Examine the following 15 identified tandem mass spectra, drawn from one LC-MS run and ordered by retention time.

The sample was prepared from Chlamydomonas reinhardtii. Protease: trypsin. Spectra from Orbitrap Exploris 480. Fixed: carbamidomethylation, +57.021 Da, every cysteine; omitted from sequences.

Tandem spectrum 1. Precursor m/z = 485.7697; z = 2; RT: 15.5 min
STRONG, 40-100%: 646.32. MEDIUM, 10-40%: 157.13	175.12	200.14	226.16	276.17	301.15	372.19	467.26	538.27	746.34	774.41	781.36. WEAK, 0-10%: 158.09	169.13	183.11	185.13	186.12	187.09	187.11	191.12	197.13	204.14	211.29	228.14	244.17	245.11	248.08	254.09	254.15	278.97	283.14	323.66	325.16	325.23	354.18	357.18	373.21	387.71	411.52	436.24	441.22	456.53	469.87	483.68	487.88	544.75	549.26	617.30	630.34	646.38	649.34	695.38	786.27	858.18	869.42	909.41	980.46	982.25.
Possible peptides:
1. VPKPSADTR (prob. 0.99)
Calculated mass: 969.5243 Da
Bond coverage: 6 of 8
Observed mass: 969.525 Da
Residues whose order the peaks leave open: S5-D7
Peak annotations:
y6 646.32
y2 276.17
y1 175.12
y7 774.41
y8²⁺ 436.24
b7 695.38
y6²⁺ 323.66
y7²⁺ 387.71
a2 169.13
b3 325.23
y5 549.26
b2 197.13
y1-NH3 158.09

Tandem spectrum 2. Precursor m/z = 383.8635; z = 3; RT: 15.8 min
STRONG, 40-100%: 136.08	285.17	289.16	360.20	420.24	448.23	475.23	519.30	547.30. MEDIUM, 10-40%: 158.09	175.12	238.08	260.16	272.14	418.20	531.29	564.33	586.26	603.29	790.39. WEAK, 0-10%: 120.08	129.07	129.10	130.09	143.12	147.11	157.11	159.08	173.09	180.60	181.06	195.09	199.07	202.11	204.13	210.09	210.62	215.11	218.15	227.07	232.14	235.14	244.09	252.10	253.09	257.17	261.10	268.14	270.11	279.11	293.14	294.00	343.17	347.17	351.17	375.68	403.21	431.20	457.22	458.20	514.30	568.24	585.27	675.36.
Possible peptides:
1. RQYVQDAGGR (prob. 0.99)
Calculated mass: 1148.5687 Da
Bond coverage: 8 of 9
Observed mass: 1148.569 Da
Residues whose order the peaks leave open: R1-Q2
Peak annotations:
b3 448.23
y4 360.20
y5 475.23
b4 547.30
a4 519.30
a3 420.24
y3 289.16
b2 285.17
imm Y 136.08
y6-NH3 586.26
y1 175.12
y6 603.29
y1-NH3 158.09
b6 790.39
y3-NH3 272.14
y2-NH3 215.11
internal QD 244.09
y1-H2O 157.11
y2 232.14
y6-H2O²⁺ 293.14
b5 675.36
a2 257.17
y6-H2O 585.27
b2-NH3 268.14
internal AG 129.07
b3-NH3 431.20
y4-NH3 343.17
y5-H2O 457.22
y5-NH3 458.20
y4²⁺ 180.60

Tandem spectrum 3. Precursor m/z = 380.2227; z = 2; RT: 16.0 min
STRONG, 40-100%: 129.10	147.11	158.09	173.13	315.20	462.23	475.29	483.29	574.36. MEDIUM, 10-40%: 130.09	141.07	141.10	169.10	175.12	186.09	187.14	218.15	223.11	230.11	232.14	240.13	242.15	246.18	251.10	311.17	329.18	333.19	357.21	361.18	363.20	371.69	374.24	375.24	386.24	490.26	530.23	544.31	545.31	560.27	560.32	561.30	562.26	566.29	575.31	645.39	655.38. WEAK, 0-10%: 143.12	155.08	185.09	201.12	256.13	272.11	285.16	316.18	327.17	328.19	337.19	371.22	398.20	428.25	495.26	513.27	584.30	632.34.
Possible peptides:
1. NAVTQVK (prob. 0.99)
Calculated mass: 758.4287 Da
Bond coverage: 6 of 6
Observed mass: 758.431 Da
Residues whose order the peaks leave open: none
Peak annotations:
y4 475.29
a2 158.09
y5 574.36
y1 147.11
y1-H2O 129.10
b2 186.09
y2 246.18
y1-NH3 130.09
internal VTQ 329.18
y6 645.39
internal VTQ-H2O 311.17
y3-NH3 357.21
y3 374.24
internal VTQV 428.25
b3 285.16
prec-H2O²⁺ 371.22

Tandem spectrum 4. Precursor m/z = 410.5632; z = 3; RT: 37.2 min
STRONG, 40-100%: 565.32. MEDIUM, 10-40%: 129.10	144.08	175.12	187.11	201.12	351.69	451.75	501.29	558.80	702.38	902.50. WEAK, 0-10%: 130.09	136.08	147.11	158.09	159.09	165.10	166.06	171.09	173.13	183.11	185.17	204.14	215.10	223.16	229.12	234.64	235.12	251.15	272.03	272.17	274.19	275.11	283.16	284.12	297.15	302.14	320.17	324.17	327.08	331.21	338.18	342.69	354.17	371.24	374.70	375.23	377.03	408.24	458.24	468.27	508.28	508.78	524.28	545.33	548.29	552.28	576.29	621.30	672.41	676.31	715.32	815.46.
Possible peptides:
1. IDVSLHPHGVR (prob. 0.99)
Calculated mass: 1228.6677 Da
Bond coverage: 10 of 10
Observed mass: 1228.668 Da
Residues whose order the peaks leave open: none
Peak annotations:
y5 565.32
y6 702.38
y1 175.12
internal VS 187.11
y6²⁺ 351.69
y10²⁺ 558.80
a2 201.12
y8 902.50
y9²⁺ 501.29
y8²⁺ 451.75
b2 229.12
y4 468.27
internal SLH 338.18
internal DVS-H2O 284.12
internal DVS 302.14
internal DV 215.10
internal HP 235.12
y3 331.21
y7 815.46
y5-NH3 548.29
internal SLH-H2O 320.17
y5²⁺ 283.16
y2 274.19
y7²⁺ 408.24
internal LH 251.15
y4²⁺ 234.64
y1-NH3 158.09
internal LH-CO 223.16

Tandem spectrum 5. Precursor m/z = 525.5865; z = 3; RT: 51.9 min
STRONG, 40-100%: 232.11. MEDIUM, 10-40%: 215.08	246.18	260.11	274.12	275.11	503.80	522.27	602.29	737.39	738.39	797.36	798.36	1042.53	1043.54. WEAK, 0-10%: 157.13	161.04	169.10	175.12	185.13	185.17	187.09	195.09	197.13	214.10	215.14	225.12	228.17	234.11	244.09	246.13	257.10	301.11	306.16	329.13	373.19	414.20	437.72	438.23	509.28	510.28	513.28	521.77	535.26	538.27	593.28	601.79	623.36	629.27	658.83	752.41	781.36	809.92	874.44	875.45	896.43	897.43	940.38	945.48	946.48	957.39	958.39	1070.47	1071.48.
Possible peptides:
1. CVICPAHGTAFDVK (prob. 0.99)
Calculated mass: 1573.7381 Da
Bond coverage: 7 of 13
Observed mass: 1573.738 Da
Residues whose order the peaks leave open: C1-V2, G8-D12, V13-K14
Peak annotations:
a2 232.11
y2 246.18
b2 260.11
y7 737.39
y10 1042.53
y10²⁺ 521.77
y8²⁺ isotope 438.23
y8²⁺ 437.72
y8 874.44
internal CPA 329.13
y11²⁺ 601.79
y4-NH3²⁺ 246.13
internal PAH 306.16
b3 373.19
y2-H2O 228.17
internal PAHGTA 535.26
y9 945.48

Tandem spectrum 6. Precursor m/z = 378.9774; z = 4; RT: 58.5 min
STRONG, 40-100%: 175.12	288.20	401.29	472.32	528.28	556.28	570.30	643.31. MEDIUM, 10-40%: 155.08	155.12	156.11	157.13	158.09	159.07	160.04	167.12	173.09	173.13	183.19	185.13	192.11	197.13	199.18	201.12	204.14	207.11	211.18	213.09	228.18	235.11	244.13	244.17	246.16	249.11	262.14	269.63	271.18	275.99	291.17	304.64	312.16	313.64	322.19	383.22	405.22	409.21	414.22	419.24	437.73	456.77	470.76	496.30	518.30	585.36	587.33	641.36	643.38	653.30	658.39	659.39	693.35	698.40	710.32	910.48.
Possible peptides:
1. RVQADKELTALIR (prob. 0.99)
Calculated mass: 1511.8784 Da
Bond coverage: 8 of 12
Observed mass: 1511.880 Da
Residues whose order the peaks leave open: R1-D5
Peak annotations:
y1 175.12
y2 288.20
y3 401.29
y4 472.32
b5 570.30
b7-H2O²⁺ 405.22
b7²⁺ 414.22
y2-NH3 271.18
b6 698.40
b8²⁺ 470.76
y1-NH3 158.09
a2 228.18

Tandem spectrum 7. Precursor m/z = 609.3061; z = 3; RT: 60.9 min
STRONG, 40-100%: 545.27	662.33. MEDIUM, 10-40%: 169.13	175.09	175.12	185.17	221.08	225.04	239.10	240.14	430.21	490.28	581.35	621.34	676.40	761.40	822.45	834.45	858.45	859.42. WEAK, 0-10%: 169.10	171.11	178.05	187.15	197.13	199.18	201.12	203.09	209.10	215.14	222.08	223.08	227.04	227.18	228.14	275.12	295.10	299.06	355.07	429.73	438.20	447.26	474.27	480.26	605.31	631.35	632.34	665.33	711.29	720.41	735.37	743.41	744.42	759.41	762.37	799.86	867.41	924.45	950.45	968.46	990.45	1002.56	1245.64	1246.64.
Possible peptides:
1. AMGIAHTANTPVGDAMLR (prob. 0.99)
Calculated mass: 1824.8975 Da
Bond coverage: 9 of 17
Observed mass: 1824.896 Da
Residues whose order the peaks leave open: A1-M2, G3-H6, T7-N9, A15-L17
Peak annotations:
y6 662.33
y8 858.45
y1 175.12
a2 175.09
y7 761.40
y4 490.28
b8-H2O 735.37
b9 867.41
y8²⁺ 429.73
b10-H2O 950.45
b10 968.46
y9²⁺ 480.26
y12 isotope 1246.64
y5 605.31
b2 203.09
y12 1245.64

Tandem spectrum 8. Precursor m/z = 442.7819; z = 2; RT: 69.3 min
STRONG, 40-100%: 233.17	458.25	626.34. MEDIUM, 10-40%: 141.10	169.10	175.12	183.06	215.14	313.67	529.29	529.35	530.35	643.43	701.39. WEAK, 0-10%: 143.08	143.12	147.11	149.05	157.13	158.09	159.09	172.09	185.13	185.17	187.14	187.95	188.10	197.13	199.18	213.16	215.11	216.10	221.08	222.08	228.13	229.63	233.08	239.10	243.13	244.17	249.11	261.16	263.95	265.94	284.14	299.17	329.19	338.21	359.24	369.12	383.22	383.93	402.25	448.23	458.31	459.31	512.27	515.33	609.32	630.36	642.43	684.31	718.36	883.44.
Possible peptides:
1. ELLAVALR (prob. 0.90)
Calculated mass: 883.5491 Da
Bond coverage: 5 of 7
Observed mass: 883.549 Da
Residues whose order the peaks leave open: E1-L2, A6-L7
Peak annotations:
y1 175.12
a2 215.14
y5 529.35
y4 458.31
y3 359.24
y6 642.43
b2 243.13
b3-H2O 338.21
y1-NH3 158.09

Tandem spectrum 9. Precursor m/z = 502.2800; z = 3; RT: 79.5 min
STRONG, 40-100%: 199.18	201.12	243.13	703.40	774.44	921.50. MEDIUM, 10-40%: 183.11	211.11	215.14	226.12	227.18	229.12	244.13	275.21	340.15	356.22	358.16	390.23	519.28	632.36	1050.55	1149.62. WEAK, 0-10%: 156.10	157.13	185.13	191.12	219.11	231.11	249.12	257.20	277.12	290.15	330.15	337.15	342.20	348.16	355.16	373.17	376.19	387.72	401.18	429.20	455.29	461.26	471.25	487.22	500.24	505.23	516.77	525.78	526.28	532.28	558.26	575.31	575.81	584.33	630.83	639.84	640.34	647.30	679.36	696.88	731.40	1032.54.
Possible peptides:
1. LLEVEFAALEDKK (prob. 0.99)
Calculated mass: 1503.8185 Da
Bond coverage: 10 of 12
Observed mass: 1503.818 Da
Residues whose order the peaks leave open: none
Peak annotations:
a2 199.18
internal EV-CO 201.12
y7 774.44
y6 703.40
y8 921.50
internal LE 243.13
y5 632.36
y2 275.21
y9 1050.55
internal EV 229.12
y4 519.28
b2 227.18
internal EVE 358.16
y3 390.23
internal LE-CO 215.14
internal DK 244.13
internal EV-H2O 211.11
internal EVE-H2O 340.15
y10 1149.62
b3 356.22
internal EF-CO 249.12
y9-H2O²⁺ 516.77
internal AL-CO 157.13
y9-H2O 1032.54
y10²⁺ isotope 575.81
y11²⁺ isotope 640.34
internal EDK 373.17
y11-H2O²⁺ 630.83
internal EFA-H2O 330.15
internal EF 277.12
y11²⁺ 639.84
internal AL 185.13
y8²⁺ 461.26
internal ALED 429.20
internal EFA 348.16
internal LEV 342.20
y10²⁺ 575.31
internal FA 219.11
internal LEVE 471.25
b5 584.33
internal VEF 376.19
internal FA-CO 191.12
y9²⁺ isotope 526.28
y2-H2O 257.20
y9²⁺ 525.78
internal EDK-H2O 355.16
y7²⁺ 387.72
b4 455.29
internal FAA 290.15
b6 731.40
internal EVEF 505.23

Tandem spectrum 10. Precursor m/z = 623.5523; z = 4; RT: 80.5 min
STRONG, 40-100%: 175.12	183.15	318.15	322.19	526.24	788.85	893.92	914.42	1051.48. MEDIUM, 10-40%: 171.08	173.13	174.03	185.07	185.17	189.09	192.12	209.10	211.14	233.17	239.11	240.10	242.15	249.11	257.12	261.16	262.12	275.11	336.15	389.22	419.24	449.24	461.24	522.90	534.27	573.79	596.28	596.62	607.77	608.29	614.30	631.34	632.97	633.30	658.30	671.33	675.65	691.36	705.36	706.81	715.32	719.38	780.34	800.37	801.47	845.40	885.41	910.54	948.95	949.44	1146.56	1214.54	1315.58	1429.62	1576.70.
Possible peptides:
1. STFLQQPIFNTYHNEHDMLR (prob. 0.99)
Calculated mass: 2490.1750 Da
Bond coverage: 16 of 19
Observed mass: 2490.180 Da
Residues whose order the peaks leave open: S1-T2, M18-L19
Peak annotations:
y12²⁺ 788.85
y14²⁺ 893.92
y7 914.42
internal PI-CO 183.15
y1 175.12
b3-H2O 318.15
y8 1051.48
y8²⁺ 526.24
y3 419.24
y11²⁺ 715.32
b2 189.09
internal FL-CO 233.17
y15-NH3²⁺ 949.44
y5 671.33
y9 1214.54
internal PI 211.14
y14³⁺ isotope 596.62
y6 800.37
y9²⁺ 607.77
internal LQ 242.15
y10²⁺ 658.30
y12-NH3²⁺ 780.34
internal FL 261.16
y4 534.27
internal QQ 257.12
b3 336.15
y11-NH3²⁺ 706.81
y14-NH3²⁺ 885.41
b6 705.36
y15-H2O²⁺ 948.95
y13²⁺ 845.40
y11 1429.62
b2-H2O 171.08
b4 449.24
y14³⁺ 596.28
internal FN 262.12
y10 1315.58
y12 1576.70
internal FLQ 389.22

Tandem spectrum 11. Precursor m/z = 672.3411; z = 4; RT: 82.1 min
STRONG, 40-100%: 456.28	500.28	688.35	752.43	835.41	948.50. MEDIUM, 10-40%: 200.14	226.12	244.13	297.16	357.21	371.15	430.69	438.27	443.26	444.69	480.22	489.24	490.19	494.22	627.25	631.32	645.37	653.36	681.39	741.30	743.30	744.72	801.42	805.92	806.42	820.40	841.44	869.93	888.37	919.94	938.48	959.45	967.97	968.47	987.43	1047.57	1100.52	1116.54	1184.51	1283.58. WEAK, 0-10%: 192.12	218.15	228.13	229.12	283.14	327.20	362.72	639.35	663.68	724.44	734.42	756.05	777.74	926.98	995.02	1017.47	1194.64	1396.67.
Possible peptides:
1. IDKVPGAAPGGYDHNFVLFGMGPQAK (prob. 0.99)
Calculated mass: 2685.3373 Da
Bond coverage: 14 of 25
Observed mass: 2685.335 Da
Residues whose order the peaks leave open: I1-D2, P5-A7, P9-N15, P23-Q24, A25-K26
Peak annotations:
y7 688.35
y8 835.41
y5 500.28
b4 456.28
y9 948.50
b8 752.43
internal PQ 226.12
internal PQA 297.16
y18²⁺ isotope 968.47
y4 443.26
b7 681.39
y6 631.32
y18²⁺ 967.97
y2-H2O 200.14
b16²⁺ 820.40
b3 357.21
b17²⁺ 869.93
b4-H2O 438.27
internal PGGYDH 627.25
y10 1047.57
y18-NH3²⁺ 959.45
internal DK 244.13
internal PGGYD 490.19
a8 724.44
y2 218.15
internal GPQ 283.14
b2 229.12
b8-H2O 734.42
y11 1194.64

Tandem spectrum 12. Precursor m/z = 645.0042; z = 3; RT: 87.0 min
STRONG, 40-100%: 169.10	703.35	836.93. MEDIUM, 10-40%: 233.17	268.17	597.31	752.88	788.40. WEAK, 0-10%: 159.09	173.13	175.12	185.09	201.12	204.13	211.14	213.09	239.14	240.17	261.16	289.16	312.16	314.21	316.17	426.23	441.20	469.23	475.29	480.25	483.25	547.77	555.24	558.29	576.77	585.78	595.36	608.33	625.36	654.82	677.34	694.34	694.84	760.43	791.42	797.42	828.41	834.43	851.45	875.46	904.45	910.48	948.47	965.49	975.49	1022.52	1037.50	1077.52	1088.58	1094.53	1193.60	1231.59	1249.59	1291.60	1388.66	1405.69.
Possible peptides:
1. IFPAVPDVENPEFFRR (prob. 0.99)
Calculated mass: 1931.9894 Da
Bond coverage: 10 of 15
Observed mass: 1931.991 Da
Residues whose order the peaks leave open: I1-F2, P11-R15
Peak annotations:
y11²⁺ 703.35
internal PA 169.10
y14²⁺ 836.93
y9²⁺ 597.31
a2 233.17
y13²⁺ 788.40
y12²⁺ 752.88
internal PAV 268.17
y1 175.12
internal PD 213.09
y11-NH3²⁺ 694.84
y7²⁺ 483.25
b2 261.16
y10²⁺ 654.82
y6-NH3 834.43
y11-NH3 1388.66
internal VPD 312.16
y11 1405.69
y6 851.45
y14³⁺ 558.29
internal PDVE 441.20
y7-NH3 948.47
y8²⁺ 547.77
y6²⁺ 426.23
y8-NH3 1077.52
internal PDVEN 555.24
internal PD-CO 185.09
y7 965.49
y14-NH3²⁺ 828.41
y8 1094.53
y9 1193.60
internal PAVPD 480.25
internal PEFFR 677.34
y11-H2O²⁺ 694.34
y4-NH3 608.33
internal FPA 316.17

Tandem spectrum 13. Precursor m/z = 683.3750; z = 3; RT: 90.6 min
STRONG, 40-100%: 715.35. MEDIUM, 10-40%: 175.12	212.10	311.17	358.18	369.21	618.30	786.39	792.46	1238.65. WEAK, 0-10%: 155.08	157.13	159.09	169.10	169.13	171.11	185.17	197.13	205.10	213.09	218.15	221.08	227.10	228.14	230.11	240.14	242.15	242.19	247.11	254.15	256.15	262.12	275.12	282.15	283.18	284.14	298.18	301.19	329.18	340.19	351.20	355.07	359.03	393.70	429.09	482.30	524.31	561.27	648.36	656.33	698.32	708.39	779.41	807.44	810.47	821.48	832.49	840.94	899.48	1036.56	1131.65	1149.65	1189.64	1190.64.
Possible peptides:
1. AGTVPVTAIPELLAPGGSANGR (prob. 0.90)
Calculated mass: 2047.1062 Da
Bond coverage: 10 of 21
Observed mass: 2047.103 Da
Residues whose order the peaks leave open: A1-T3, P5-I9, P10-E11, G17-G21
Peak annotations:
y8 715.35
y8²⁺ 358.18
y7 618.30
y9 786.39
internal PVTA 369.21
b3-H2O 212.10
y13 1238.65
b9-H2O 792.46
y1 175.12
b4-H2O 311.17
internal PVTAI 482.30
b11 1036.56
y6 561.27
internal VP 197.13
b3 230.11
internal VP-CO 169.13
internal IPE 340.19
b9 810.47
internal PG 155.08
internal TVP 298.18
internal PE 227.10
b4 329.18
b12-H2O 1131.65
y10 899.48
b12 1149.65
y8-NH3 698.32
internal PELLA 524.31
a4 301.19
internal AP 169.10
y9²⁺ 393.70

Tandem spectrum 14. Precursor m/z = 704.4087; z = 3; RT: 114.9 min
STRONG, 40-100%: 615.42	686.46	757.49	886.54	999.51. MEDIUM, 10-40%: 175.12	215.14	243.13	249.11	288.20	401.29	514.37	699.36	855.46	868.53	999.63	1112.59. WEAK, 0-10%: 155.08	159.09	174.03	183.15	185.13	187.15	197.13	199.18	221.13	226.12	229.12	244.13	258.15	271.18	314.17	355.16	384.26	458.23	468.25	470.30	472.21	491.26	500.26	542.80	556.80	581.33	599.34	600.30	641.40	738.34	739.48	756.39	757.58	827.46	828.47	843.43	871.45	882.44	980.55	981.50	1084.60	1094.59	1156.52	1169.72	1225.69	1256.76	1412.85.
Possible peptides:
1. GALDDKVGVSGLLEAATLLIR (prob. 0.99)
Calculated mass: 2110.1998 Da
Bond coverage: 15 of 20
Observed mass: 2110.204 Da
Residues whose order the peaks leave open: G1-D5, S10-G11
Peak annotations:
y8 886.54
y7 757.49
y6 686.46
y5 615.42
b11 999.51
b12 1112.59
y9 999.63
y1 175.12
y4 514.37
y3 401.29
y2 288.20
internal TL 215.14
y8-H2O 868.53
internal LE 243.13
b7 699.36
b9 855.46
b12-H2O 1094.59
b11-H2O²⁺ 491.26
b8 756.39
b12²⁺ 556.80
a12 1084.60
internal TL-H2O 197.13
y7-H2O 739.48
b6 600.30
internal TL-CO 187.15
internal LD 229.12
internal SGL 258.15
y3-NH3 384.26
y12 1256.76
b11²⁺ 500.26
b11-H2O 981.50
y14 1412.85
y2-NH3 271.18
internal DDKV 458.23
internal LEA 314.17
internal DK 244.13
b13 1225.69
a9 827.46
b5 472.21
internal AL 185.13

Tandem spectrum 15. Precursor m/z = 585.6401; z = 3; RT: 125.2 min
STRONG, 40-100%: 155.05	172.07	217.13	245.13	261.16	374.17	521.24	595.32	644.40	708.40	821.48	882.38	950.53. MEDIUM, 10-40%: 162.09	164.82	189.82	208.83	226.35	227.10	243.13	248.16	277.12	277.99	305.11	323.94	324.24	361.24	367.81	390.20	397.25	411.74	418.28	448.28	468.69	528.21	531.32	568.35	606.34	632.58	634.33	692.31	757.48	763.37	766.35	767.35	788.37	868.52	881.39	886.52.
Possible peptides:
1. GNPFEFLELLM(+15.99)SLTK (prob. 0.99)
Calculated mass: 1753.8961 Da
Bond coverage: 9 of 14
Observed mass: 1753.898 Da
Residues whose order the peaks leave open: G1-N2, P3-F6, T14-K15
Peak annotations:
internal PFE 374.17
y6 708.40
y5 595.32
b2 172.07
b2-NH3 155.05
y6-CH4SO 644.40
internal PFEF 521.24
y8 950.53
y7 821.48
y2 248.16
y4 448.28
internal PFEFLE 763.37
y7-CH4SO 757.48
y5-CH4SO 531.32
b6 692.31
b5-NH3 528.21
internal PFEFL 634.33
y3 361.24
y8-CH4SO 886.52
b7-NH3 788.37
internal EFL 390.20